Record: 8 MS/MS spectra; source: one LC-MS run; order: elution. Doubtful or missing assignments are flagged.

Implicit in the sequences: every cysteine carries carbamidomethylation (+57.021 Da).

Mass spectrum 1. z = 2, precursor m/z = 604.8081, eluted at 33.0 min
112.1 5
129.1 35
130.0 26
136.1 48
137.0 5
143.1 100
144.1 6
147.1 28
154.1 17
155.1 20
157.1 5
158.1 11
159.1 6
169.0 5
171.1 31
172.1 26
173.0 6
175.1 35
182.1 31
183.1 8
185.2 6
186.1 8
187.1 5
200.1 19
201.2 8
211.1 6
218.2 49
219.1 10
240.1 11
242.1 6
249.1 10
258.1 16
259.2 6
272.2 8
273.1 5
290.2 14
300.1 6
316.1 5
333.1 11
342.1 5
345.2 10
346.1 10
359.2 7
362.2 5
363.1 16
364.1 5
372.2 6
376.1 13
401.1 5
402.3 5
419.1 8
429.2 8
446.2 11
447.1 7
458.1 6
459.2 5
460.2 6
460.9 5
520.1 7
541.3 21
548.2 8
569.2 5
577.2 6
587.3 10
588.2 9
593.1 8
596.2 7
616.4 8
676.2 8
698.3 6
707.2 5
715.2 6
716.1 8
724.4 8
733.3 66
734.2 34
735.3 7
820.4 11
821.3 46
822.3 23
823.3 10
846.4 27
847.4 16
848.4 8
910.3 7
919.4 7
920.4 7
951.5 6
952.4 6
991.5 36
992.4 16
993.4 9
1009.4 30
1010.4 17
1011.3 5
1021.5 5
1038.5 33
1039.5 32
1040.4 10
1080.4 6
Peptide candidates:
- AVSMARPYN[+0.9840]AK - 99%
Precursor neutral mass: 1207.602 Da
What each peak is: 147.1 is y1, 218.2 is y2, 333.1 is y3, 820.4 is y7, 951.5 is y8, 1038.5 is y9, 171.1 is b2, 258.1 is b3, 460.2 is b5, 616.4 is b6, 991.5 is b9, 129.1 is y1-H2O, 200.1 is y2-H2O, 1021.5 is y9-NH3, 154.1 is b2-NH3, 240.1 is b3-H2O, 143.1 is a2, 136.1 is Imm-Y, 992.4 is b9 13C

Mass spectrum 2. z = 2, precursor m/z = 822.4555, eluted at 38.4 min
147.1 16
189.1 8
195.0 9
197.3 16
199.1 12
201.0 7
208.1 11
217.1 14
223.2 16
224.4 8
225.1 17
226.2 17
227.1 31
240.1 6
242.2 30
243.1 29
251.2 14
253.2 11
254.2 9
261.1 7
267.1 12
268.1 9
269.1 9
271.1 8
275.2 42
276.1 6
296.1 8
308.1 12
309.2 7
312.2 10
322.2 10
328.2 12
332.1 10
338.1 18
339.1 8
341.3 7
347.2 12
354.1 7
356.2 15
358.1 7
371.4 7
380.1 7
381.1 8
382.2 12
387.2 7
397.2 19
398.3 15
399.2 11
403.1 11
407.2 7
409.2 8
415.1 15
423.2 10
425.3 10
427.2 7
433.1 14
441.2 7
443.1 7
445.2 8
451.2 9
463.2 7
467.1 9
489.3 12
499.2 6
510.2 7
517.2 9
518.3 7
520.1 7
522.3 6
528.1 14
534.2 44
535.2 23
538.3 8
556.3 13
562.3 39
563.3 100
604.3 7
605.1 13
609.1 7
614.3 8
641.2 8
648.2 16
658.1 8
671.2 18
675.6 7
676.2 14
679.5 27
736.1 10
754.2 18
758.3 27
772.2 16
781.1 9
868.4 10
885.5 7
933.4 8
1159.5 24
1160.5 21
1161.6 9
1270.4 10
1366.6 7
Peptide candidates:
- LKNQPELSEDTIKK selected as M+1 - 99%
Precursor neutral mass: 1642.896 Da (M+1 peak)
What each peak is: 147.1 is y1, 275.2 is y2, 489.3 is y4, 604.3 is y5, 933.4 is y8, 1159.5 is y10, 242.2 is b2, 356.2 is b3, 371.4 is y3-NH3, 225.1 is b2-NH3, 338.1 is b3-H2O, 563.3 is b5-H2O, 328.2 is a3, 467.1 is b4-NH3 or y8++, 1160.5 is y10 13C

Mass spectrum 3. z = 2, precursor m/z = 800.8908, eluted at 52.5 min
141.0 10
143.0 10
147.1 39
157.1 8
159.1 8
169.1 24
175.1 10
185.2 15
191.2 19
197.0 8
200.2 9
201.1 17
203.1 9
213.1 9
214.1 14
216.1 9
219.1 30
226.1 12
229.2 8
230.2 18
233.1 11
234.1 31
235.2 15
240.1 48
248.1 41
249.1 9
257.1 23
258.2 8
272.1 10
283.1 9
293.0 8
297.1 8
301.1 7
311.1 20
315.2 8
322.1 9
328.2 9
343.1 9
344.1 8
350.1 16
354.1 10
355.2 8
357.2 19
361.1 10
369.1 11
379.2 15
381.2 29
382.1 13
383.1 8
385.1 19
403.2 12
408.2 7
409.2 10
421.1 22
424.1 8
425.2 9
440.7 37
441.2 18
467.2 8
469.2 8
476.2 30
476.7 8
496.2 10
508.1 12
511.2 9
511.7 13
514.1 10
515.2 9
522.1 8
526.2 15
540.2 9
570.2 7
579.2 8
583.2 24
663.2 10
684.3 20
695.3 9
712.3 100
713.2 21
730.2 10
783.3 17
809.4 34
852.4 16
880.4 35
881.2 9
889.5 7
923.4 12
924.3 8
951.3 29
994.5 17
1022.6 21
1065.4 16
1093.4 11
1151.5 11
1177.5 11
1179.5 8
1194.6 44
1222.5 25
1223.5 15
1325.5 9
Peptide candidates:
- [+43.0058]-GRAPTGEPAAAAEMTK - 85%
Precursor neutral mass: 1599.767 Da
What each peak is: 147.1 is y1, 248.1 is y2, 379.2 is y3, 508.1 is y4, 579.2 is y5, 889.5 is y9, 257.1 is b2, 328.2 is b3, 425.2 is b4, 526.2 is b5, 583.2 is b6, 712.3 is b7, 809.4 is b8, 880.4 is b9, 440.7 is b9++, 1022.6 is b11, 1222.5 is b13, 230.2 is y2-H2O, 361.1 is y3-H2O, 240.1 is b2-NH3, 311.1 is b3-NH3, 408.2 is b4-NH3, 695.3 is b7-NH3, 229.2 is a2, 684.3 is a7, 1194.6 is a13, 713.2 is b7 13C, 881.2 is b9 13C, 1223.5 is b13 13C

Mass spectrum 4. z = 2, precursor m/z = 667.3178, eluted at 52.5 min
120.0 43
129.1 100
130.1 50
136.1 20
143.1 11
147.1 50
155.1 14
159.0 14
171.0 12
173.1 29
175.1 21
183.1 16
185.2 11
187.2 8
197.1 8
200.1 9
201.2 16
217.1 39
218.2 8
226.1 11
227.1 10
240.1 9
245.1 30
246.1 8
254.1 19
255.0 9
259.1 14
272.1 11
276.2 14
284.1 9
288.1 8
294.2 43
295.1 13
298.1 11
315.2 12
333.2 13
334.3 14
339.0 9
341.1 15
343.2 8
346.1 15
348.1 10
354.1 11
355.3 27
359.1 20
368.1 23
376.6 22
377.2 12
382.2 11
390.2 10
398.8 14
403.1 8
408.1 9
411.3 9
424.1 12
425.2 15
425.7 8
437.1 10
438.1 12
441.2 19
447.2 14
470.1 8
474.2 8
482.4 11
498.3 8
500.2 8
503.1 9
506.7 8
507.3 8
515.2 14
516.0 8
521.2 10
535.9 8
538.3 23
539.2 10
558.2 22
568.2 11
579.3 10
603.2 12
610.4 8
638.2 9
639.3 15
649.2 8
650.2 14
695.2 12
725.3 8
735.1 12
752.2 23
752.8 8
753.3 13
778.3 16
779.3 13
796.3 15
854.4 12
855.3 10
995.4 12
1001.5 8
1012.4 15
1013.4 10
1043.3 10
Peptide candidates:
- [+43.0058]-DEGGRHTPFFK - 65%
Precursor neutral mass: 1332.621 Da
What each peak is: 147.1 is y1, 294.2 is y2, 441.2 is y3, 538.3 is y4, 639.3 is y5, 159.0 is b1, 288.1 is b2, 558.2 is b5, 796.3 is b7, 129.1 is y1-H2O, 276.2 is y2-H2O, 778.3 is b7-H2O, 120.0 is Imm-F, 539.2 is y4 13C

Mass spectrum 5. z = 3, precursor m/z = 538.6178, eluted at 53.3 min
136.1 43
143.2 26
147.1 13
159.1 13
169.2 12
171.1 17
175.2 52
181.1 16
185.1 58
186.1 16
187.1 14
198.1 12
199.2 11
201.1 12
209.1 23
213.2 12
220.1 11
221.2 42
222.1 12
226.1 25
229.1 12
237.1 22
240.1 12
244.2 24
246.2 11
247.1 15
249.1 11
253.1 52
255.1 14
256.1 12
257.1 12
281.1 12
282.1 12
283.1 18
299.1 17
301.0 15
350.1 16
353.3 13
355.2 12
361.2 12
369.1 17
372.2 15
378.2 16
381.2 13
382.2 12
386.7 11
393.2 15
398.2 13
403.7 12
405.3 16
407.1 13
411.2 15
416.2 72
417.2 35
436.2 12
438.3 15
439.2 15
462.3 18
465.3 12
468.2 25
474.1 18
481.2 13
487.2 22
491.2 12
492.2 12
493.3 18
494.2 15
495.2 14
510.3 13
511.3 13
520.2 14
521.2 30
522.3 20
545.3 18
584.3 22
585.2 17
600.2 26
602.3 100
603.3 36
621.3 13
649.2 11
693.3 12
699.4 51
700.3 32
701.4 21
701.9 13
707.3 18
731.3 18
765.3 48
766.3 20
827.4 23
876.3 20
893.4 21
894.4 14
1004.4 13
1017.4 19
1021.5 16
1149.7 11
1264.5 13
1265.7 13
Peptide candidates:
- IVHDKQQYGEGLAR - 99%
Precursor neutral mass: 1612.832 Da
Cleavage: one end was not made by the enzyme
What each peak is: 175.2 is y1, 246.2 is y2, 416.2 is y4, 545.3 is y5, 602.3 is y6, 765.3 is y7, 893.4 is y8, 1021.5 is y9, 1149.7 is y10, 1264.5 is y11, 213.2 is b2, 350.1 is b3, 465.3 is b4, 361.2 is b6++, 600.2 is b10++, 229.1 is y2-NH3, 398.2 is y4-H2O, 584.3 is y6-H2O, 185.1 is a2, 136.1 is Imm-Y, 603.3 is y6 13C, 766.3 is y7 13C, 894.4 is y8 13C

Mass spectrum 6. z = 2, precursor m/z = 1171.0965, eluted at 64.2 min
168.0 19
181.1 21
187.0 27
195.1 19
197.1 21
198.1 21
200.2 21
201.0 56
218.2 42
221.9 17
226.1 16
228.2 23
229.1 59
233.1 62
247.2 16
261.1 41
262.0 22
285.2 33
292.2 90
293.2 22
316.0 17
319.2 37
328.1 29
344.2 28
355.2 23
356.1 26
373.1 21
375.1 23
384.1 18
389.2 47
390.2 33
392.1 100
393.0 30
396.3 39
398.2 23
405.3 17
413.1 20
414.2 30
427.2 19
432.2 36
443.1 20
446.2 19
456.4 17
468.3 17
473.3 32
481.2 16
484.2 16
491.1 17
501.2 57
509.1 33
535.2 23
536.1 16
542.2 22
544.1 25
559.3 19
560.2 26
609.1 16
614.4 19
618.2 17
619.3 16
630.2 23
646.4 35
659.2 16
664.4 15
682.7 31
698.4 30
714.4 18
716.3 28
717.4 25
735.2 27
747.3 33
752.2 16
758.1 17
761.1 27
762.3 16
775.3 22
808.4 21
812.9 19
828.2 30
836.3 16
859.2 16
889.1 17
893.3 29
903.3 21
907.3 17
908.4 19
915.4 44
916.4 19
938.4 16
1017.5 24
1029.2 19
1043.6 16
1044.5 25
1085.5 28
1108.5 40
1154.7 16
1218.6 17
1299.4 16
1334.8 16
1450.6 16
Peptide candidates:
- MPYKGSVEN[+0.9840]GAYKAQGVQLTAK - 90%
Precursor neutral mass: 2340.178 Da
What each peak is: 218.2 is y2, 319.2 is y3, 432.2 is y4, 915.4 is y9, 1043.6 is y10, 1334.8 is y13, 229.1 is b2, 392.1 is b3, 664.4 is b6, 200.2 is y2-H2O, 414.2 is y4-H2O, 559.3 is b5-H2O, 201.0 is a2, 560.2 is b5-NH3 or y5, 393.0 is b3 13C, 916.4 is y9 13C

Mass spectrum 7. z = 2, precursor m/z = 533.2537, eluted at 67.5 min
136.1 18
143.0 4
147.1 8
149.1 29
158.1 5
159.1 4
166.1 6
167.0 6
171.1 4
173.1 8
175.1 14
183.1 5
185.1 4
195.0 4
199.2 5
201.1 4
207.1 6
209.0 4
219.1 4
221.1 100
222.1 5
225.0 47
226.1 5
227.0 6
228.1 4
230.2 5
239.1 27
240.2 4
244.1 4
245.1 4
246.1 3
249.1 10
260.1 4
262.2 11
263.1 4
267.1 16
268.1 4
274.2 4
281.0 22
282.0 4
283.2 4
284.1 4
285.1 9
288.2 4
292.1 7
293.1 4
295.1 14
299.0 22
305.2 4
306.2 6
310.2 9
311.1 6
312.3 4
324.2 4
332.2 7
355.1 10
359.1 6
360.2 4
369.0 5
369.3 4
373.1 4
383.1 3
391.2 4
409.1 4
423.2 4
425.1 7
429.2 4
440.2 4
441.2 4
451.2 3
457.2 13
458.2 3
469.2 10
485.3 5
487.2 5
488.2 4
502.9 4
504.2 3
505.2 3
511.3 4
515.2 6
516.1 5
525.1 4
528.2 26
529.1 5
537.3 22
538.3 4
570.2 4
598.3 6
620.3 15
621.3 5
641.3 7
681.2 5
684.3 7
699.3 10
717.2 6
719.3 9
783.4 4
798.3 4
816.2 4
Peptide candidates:
- [+43.0058]-EHFAIYKD - 40%
Precursor neutral mass: 1064.493 Da
What each peak is: 262.2 is y2, 173.1 is b1, 310.2 is b2, 457.2 is b3, 528.2 is b4, 641.3 is b5, 244.1 is y2-H2O, 292.1 is b2-H2O, 429.2 is a3, 136.1 is Imm-Y, 458.2 is b3 13C, 529.1 is b4 13C

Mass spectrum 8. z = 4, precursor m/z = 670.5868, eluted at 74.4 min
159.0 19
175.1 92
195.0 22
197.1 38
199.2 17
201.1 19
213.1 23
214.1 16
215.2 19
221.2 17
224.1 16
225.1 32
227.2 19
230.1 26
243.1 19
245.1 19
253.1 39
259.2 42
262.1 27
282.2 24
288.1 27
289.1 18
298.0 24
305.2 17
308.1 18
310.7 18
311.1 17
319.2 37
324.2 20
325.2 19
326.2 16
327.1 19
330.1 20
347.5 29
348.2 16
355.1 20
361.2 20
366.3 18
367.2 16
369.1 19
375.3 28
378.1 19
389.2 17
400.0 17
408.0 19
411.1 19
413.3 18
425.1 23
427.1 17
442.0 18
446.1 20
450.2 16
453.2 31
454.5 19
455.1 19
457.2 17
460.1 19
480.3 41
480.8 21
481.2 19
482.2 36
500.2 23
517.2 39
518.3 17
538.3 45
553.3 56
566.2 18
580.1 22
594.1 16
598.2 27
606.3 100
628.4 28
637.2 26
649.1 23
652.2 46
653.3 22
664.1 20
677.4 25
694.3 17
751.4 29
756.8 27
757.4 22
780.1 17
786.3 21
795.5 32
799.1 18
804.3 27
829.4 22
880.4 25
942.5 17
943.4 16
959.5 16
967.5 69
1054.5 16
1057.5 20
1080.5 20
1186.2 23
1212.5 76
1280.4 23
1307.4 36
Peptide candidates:
- KLEEHGMTQLGEN[+0.9840]HDITLDVSRR - 70%
- KLEEHGMTQLGENHDITLDVSRR selected as M+1 - 25%
The extra dalton could be deamidation or an isotope peak.
Precursor neutral mass: 2678.318 Da
What each peak is (first sequence): 175.1 is y1, 517.2 is y4, 259.2 is y4++, 959.5 is y8, 664.1 is y11++, 756.8 is y13++, 500.2 is b4, 637.2 is b5, 319.2 is b5++, 694.3 is b6, 413.3 is b7++, 1054.5 is b9, 829.4 is y7-NH3, 1057.5 is y9-NH3, 224.1 is b2-H2O, 225.1 is b2-NH3, 482.2 is b4-H2O, 677.4 is b12++ or b6-NH3, 518.3 is y4 13C

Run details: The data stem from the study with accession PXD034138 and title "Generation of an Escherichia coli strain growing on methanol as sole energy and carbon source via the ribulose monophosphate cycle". The biological material was derived from Escherichia coli. The study compares the proteome of an ancestral methanol-dependent Escherichia coli strain (BW25113 ΔfrmA ΔtpiA expressing mdh, hps and phi) grown on methanol plus pyruvate with that of an evolved synthetic methylotroph grown on methanol alone. Five biological replicate cultures per strain were harvested at mid-exponential phase and analysed by label-free proteomics. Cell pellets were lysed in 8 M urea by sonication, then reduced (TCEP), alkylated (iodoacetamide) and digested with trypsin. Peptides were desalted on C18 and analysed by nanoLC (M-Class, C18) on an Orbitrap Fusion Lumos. Recorded for this sample: material: cells. Digestion protease: trypsin. Analysis was carried out on Orbitrap Fusion Lumos. MS2 resolution: low (0.5 m/z tolerance).